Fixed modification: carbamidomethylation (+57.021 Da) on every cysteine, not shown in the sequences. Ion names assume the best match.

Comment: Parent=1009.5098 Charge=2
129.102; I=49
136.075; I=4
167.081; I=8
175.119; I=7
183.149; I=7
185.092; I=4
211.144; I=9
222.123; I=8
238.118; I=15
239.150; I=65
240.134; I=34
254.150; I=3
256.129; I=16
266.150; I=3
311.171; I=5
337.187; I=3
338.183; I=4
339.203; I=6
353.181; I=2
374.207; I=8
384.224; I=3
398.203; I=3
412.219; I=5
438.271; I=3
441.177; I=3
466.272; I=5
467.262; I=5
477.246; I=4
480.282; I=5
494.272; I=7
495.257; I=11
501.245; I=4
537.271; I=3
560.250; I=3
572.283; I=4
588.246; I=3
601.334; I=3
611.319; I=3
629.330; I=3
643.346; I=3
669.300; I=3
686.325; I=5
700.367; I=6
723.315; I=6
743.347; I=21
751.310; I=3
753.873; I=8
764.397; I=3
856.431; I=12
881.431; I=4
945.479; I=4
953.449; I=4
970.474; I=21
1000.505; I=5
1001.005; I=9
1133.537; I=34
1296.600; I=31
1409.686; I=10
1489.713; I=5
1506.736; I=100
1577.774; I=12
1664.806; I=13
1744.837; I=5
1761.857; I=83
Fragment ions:
Y immonium: 136.08
int(PS-H2O): 167.08
y1: 175.12
int(PL-CO): 183.15
int(PS): 185.09
int(PL): 211.14
int(PSA-H2O): 238.12
b2-H2O: 239.15
b2-NH3: 240.13
int(PSA): 256.13
b3-NH3: 337.19
y2: 338.18
int(PSAP): 353.18
int(PLY): 374.21
int(KPSA): 384.22
int(YYN): 441.18
b5-H2O: 494.27
b5-NH3: 495.26
y3: 501.25
int(PLYY): 537.27
y4: 572.28
b11-H2O 2+: 629.33
y5-NH3: 669.30
y5: 686.33
y6: 743.35
y12 2+: 753.87
int(PLYYNL): 764.40
y7: 856.43
y15 2+: 881.43
y16 2+: 945.48
y8-NH3: 953.45
y8: 970.47
parent-H2O 2+: 1000.51
parent-NH3 2+: 1001.01
y9: 1133.54
y10: 1296.60
y11: 1409.69
y12-NH3: 1489.71
y12: 1506.74
y13: 1577.77
y14: 1664.81
y15-NH3: 1744.84
y15: 1761.86
Likeliest peptide: QKPSAPLYYNLGNAYYR [almost certain]
PTMs: none
Precursor error: -0.4 ppm
Backbone bonds with an ion: 16 of 16
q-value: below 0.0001

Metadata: This sample is of Prevotella intermedia ATCC 25611 = DSM 20706 origin. Conditions of this sample: strain: ATCC 25611. The enzyme used for digestion was trypsin. Data were collected on Orbitrap Fusion Lumos.